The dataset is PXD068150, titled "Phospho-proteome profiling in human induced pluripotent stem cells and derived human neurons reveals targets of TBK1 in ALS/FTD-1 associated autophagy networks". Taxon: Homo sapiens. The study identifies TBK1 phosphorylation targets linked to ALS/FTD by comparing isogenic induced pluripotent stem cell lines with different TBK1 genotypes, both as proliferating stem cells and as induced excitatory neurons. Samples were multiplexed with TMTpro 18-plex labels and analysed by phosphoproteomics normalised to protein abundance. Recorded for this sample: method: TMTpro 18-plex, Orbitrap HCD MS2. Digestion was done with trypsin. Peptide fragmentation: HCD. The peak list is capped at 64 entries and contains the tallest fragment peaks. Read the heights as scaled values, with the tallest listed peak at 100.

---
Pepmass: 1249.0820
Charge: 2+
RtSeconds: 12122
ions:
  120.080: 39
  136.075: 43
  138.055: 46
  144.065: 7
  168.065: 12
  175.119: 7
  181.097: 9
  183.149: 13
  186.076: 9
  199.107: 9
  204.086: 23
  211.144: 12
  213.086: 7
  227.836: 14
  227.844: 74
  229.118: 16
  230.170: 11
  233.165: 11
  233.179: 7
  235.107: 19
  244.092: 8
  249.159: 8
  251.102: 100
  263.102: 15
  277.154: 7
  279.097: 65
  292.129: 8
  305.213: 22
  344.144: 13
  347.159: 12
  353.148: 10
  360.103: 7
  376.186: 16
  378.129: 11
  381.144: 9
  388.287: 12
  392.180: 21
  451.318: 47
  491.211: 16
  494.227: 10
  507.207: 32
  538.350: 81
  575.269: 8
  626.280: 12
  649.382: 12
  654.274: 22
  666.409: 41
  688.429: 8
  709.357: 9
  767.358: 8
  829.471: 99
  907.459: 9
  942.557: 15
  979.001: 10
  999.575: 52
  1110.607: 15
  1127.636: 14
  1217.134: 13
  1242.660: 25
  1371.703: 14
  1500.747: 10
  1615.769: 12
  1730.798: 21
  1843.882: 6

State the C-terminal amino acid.
Residue: lysine (K).

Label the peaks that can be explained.
120.080 = imm(F) | 136.075 = imm(Y) | 229.118 = internal LD | 235.107 = internal DF-CO | 244.092 = internal DQ | 249.159 = internal YL-CO | 251.102 = a2 | 263.102 = internal DF | 277.154 = internal YL | 279.097 = b2 | 292.129 = internal YQ | 305.213 = cleaved tag | 344.144 = internal LDD | 360.103 = internal DDE | 376.186 = internal LDF | 392.180 = b3 | 451.318 = y1 | 491.211 = internal DFLD | 507.207 = b4 | 538.350 = y2 | 626.280 = a5 | 649.382 = y3-NH3 | 654.274 = b5 | 666.409 = y3 | 767.358 = b6 | 829.471 = y4 | 942.557 = y5 | 999.575 = y6 | 1110.607 = y7-NH3 | 1127.636 = y7 | 1242.660 = y8 | 1371.703 = y9 | 1500.747 = y10 | 1615.769 = y11 | 1730.798 = y12 | 1843.882 = y13

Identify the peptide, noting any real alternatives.
DYLDFLDDEEDQGIYQSK[+304.2071]
Posterior probability: 99%